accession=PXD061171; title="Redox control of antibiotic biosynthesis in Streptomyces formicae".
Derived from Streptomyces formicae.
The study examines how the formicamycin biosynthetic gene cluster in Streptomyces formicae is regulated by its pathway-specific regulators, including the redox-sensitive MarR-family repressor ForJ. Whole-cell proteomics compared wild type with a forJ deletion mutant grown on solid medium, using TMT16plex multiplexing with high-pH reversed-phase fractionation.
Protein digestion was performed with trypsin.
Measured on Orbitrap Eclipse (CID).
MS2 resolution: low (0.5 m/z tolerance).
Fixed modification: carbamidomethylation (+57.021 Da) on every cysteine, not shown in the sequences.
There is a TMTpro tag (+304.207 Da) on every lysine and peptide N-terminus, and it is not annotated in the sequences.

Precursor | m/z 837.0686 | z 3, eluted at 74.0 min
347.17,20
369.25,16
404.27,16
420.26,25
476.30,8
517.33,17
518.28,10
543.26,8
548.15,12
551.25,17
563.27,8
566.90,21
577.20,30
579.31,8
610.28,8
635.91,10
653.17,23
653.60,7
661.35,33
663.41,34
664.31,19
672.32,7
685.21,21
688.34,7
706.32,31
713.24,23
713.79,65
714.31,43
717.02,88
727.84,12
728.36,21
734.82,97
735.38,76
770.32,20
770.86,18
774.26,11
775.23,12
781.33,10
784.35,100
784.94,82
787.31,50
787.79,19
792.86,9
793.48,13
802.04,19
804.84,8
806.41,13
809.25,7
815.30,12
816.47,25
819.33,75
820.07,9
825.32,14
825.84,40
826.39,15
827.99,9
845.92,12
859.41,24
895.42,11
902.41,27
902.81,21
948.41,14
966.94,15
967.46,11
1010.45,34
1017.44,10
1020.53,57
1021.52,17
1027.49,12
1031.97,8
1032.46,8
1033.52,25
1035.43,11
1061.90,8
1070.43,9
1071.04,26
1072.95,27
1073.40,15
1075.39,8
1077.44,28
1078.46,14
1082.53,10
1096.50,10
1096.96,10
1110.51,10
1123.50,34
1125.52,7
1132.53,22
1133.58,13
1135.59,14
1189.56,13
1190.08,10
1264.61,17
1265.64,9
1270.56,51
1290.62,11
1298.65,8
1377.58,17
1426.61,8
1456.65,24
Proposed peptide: DPSGSDGLVSNVEEIETEGDR
Estimated probability: 0.99
Precursor error: +2.0 ppm; Intensity explained: 26%; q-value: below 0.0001; Taxon: Streptomyces formicae; Observed mass: 2508.184 Da; Order not shown by the fragments: S3-G4, S5-L8, N11-V12, D20-R21
Assigned peaks: y3 at 347.17; y4 at 476.30; y5 at 577.20; y6 at 706.32; y7 at 819.33; y8 at 948.41; y9 at 1077.44; y11 at 1290.62; y12 at 1377.58; b1 at 420.26; b2 at 517.33; b4 at 661.35; b8 at 1033.52; b9 at 1132.53; b10²⁺ at 610.28; b12²⁺ at 717.02; b13²⁺ at 781.33; b14²⁺ at 845.92; b16²⁺ at 966.94; b17²⁺ at 1017.44; b19²⁺ at 1110.51; y6-H2O at 688.34; b7-H2O or b15²⁺ at 902.41; y9 13C at 1078.46; b9 13C at 1133.58